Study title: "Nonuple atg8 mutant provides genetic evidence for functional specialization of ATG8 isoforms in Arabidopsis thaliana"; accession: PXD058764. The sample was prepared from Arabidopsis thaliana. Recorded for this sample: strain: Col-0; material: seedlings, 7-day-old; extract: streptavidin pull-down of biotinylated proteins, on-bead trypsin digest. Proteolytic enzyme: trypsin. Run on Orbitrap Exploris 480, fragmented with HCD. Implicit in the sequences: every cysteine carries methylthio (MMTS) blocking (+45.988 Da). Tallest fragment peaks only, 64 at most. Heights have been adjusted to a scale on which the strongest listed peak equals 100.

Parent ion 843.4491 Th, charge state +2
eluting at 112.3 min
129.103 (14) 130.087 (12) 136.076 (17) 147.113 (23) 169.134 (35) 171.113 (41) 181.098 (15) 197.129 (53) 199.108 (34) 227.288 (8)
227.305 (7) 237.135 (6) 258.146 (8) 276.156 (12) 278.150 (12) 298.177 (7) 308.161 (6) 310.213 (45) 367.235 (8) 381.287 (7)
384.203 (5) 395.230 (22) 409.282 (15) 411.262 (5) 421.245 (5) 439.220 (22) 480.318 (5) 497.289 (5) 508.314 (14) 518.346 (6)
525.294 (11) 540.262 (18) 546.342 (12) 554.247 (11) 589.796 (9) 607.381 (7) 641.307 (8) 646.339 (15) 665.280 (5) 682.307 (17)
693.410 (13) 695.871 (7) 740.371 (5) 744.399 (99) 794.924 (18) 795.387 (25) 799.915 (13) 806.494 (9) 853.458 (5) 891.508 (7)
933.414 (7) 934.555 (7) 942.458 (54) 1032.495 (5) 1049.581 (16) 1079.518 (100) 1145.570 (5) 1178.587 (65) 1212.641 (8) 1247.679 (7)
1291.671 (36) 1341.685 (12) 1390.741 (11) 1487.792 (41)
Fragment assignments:
y1 +K: 147.113
y2 +E: 276.156
y3 +Y: 439.220
y4 +D: 554.247
y5 +Q: 682.307
y6 +I: 795.387
y7 +F: 942.458
y8 +H: 1079.518
y8++: 540.262
y9 +V: 1178.587
y9++: 589.796
y10 +I: 1291.671
y10++: 646.339
y11 +V: 1390.741
y11++: 695.871
y12 +P: 1487.792
y12++: 744.399
y13++ +T: 794.924
b2 +PT: 199.108
b4 +PV: 395.230
b5 +I: 508.314
b6 +V: 607.381
b8 +HF: 891.508
b11 +IQD: 1247.679
y1-H2O: 129.103
y1-NH3: 130.087
y2-H2O: 258.146
y5-NH3: 665.280
b2-H2O: 181.098
b3-H2O: 278.150
a2: 171.113
a4: 367.235
a5: 480.318
int(PV-CO): 169.134
int(PV): 197.129
int(VH): 237.135
int(TPV): 298.177
int(PVI): 310.213
int(VHF): 384.203
int(PVIV): 409.282
int(TPVI): 411.262
int(IVHF): 497.289
int(PVIVH): 546.342
int(PVIVHF): 693.410
Imm-Y: 136.076
Proposed peptide: PTPVIVHFIQDYEK (0.99)
Modifications: none | Elemental formula: C80H120N18O22 | Error: +0.7 ppm | Share of listed intensity explained: 87% | Bond coverage: 13 of 13 | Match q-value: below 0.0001 | Measured neutral mass: 1684.884 Da | Order not shown by the fragments: none